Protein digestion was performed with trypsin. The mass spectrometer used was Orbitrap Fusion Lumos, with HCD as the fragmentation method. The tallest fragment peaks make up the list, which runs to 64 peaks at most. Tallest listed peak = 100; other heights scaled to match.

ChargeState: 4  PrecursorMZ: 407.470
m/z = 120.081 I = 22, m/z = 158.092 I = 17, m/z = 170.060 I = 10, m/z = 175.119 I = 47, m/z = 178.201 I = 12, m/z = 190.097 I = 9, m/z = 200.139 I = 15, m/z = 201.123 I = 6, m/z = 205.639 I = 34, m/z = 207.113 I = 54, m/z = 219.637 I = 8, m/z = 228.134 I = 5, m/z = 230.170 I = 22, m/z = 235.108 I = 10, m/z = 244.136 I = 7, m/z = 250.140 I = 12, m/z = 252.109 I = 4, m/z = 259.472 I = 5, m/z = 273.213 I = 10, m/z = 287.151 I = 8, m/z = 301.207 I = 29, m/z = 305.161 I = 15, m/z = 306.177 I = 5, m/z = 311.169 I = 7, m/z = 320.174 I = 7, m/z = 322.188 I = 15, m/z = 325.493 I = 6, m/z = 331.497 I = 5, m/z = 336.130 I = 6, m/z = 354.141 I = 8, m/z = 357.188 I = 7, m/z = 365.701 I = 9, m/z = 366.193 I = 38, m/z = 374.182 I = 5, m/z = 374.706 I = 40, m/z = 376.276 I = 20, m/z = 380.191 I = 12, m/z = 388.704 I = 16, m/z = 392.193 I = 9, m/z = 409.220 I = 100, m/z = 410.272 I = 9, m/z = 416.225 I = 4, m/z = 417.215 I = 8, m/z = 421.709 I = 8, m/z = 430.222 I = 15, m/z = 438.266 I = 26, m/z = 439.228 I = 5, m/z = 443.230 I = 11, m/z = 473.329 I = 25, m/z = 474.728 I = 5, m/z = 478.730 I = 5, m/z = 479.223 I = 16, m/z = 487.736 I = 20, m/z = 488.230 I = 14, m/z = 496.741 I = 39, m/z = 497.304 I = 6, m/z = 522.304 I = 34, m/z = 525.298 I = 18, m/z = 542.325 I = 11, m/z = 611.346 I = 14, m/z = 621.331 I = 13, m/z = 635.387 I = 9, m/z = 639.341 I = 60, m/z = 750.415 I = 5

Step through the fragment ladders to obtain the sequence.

The precursor ion at m/z 407.470 carries charge 4+, so its neutral mass is 1625.851 Da.

The y series goes from the C-terminus, and its starting value is water plus a proton (19.018):
y1 175.119: +156.101 = R
y2 322.188: +147.069 = F
y3 409.220: +87.032 = S
y4 522.304: +113.084 = L/I
y5 635.387: +113.083 = L/I
y6 750.415: +115.028 = D
Gap between the last y ion and the whole peptide (MH+): 876.44 = residues not identified by this step

Take a proton (1.007) as the start and read the b series from the N-terminus:
b1 301.207: +300.200 = A with the terminal +229.16
b2 438.266: +137.059 = H
b3 525.298: +87.032 = S
b4 639.341: +114.043 = N

b 639.341 plus y 750.415 differs from the neutral mass plus two protons by 238.11 = perhaps H + T (order unknown)

These steps get as far as [TMT6plex]-AHSN[238.11]DLLSFR, leaving the gaps open. Read L as L or I.

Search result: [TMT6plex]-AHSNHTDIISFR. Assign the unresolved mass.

Gap 238.11 -> HT (238.107)
Whole peptide: calculated 1625.848 Da, measured 1625.851.

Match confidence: very high
Interpreted peaks:
- 409.220: y(3)
- 639.341: b(4)
- 207.113: int(SF-CO)
- 175.119: y(1)
- 496.741: b(7)(2+)
- 522.304: y(4)
- 301.207: b(1)
- 438.266: b(2)
- 230.170: cleaved tag
- 120.081: imm F
- 487.736: b(7)-H2O(2+)
- 525.298: b(3)
- 158.092: y(1)-NH3
- 388.704: b(5)(2+)
- 305.161: y(2)-NH3
- 322.188: y(2)
- 430.222: b(6)-H2O(2+)
- 488.230: b(7)-NH3(2+)
- 611.346: a(4)
- 621.331: b(4)-H2O
- 380.191: b(5)-NH3(2+)
- 235.108: int(SF)
- 273.213: a(1)
- 392.193: y(3)-NH3
- 635.387: y(5)
- 410.272: a(2)
- 354.141: int(HTD)
- 219.637: b(2)(2+)
- 320.174: b(4)(2+)
- 311.169: b(4)-H2O(2+)
- 201.123: int(IS)
- 336.130: int(HTD-H2O)
- 497.304: a(3)
- 439.228: b(6)(2+)
- 331.497: b(7)(3+)
- 259.472: b(5)(3+)
- 750.415: y(6)
- 252.109: int(NH)